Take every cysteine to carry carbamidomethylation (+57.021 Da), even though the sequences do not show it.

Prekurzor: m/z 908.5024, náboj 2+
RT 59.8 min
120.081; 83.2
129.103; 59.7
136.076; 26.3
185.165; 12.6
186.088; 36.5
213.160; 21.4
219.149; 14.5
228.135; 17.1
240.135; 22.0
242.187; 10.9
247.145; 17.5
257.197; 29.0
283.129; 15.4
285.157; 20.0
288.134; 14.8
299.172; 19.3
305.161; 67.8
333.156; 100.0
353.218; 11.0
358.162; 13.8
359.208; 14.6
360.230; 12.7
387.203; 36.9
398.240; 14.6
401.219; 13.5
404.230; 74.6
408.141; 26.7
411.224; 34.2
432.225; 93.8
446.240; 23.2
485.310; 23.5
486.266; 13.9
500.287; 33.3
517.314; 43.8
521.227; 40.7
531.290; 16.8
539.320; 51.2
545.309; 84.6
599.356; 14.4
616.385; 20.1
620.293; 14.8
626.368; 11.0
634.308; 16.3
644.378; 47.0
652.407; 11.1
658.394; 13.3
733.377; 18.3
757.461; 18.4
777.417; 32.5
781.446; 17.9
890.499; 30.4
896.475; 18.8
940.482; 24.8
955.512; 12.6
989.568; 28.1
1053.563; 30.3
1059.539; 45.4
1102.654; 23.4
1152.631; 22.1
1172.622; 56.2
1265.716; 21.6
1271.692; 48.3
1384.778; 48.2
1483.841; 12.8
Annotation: 283.129 [y2]; 411.224 [y3]; 539.320 [y4]; 652.407 [y5]; 781.446 [y6]; 896.475 [y7]; 1059.539 [y8]; 1172.622 [y9]; 1271.692 [y10]; 1384.778 [y11]; 1483.841 [y12]; 186.088 [b3]; 333.156 [b4]; 432.225 [b5]; 545.309 [b6]; 644.378 [b7]; 757.461 [b8]; 626.368 [b7-H2O]; 305.161 [a4]; 404.230 [a5]; 517.314 [a6]; 616.385 [a7]; 185.165 [int(VL-CO)]; 213.160 [int(VL)]; 219.149 [int(FV-CO)]; 242.187 [int(IK)]; 247.145 [int(FV)]; 257.197 [int(KK)]; 358.162 [int(DEI)]; 360.230 [int(FVL)]; 408.141 [int(YDE)]; 521.227 [int(LYDE)]; 120.081 [imm F]; 136.076 [imm Y]
Suggested sequence: GGAFVLVLYDEIKKYT
Certainty: 99%
Formula: C87H134N18O24
Theoretical neutral mass: 1814.9818 Da
Precursor mass error: +4.6 ppm
Bond coverage: 12 of 15
Protein's organism: Homo sapiens
Measured neutral mass: 1814.990 Da

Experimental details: The origin of the sample is Homo sapiens. Fragmentation was carried out by HCD.